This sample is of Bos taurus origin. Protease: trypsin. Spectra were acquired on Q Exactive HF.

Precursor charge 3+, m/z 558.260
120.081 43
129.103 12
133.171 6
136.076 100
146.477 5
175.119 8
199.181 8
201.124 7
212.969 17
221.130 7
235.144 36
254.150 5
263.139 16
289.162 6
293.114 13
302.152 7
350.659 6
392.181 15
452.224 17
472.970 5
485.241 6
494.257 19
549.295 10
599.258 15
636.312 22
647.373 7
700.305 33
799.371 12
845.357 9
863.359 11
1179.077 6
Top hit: VYEVATFYTM[Oxidation]YNR (99%)
Modifications: oxidation on M10
Molecular formula: C77H109N17O23S
Calculated mass: 1671.7603 Da
Backbone bonds with an ion: 8 of 12
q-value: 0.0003
Measured neutral mass: 1671.758 Da
Stretches of unproven order: V1-Y2, V4-F7
Explained peaks:
- Imm-F, 120.081
- Imm-Y, 136.076
- y1, 175.119
- a2, 235.144
- b2, 263.139
- y2, 289.162
- int(YE), 293.114
- y5^2+, 350.659
- b3, 392.181
- y3, 452.224
- y4, 599.258
- y5-64, 636.312
- y5, 700.305
- y6-64, 799.371
- y6-18, 845.357
- y6, 863.359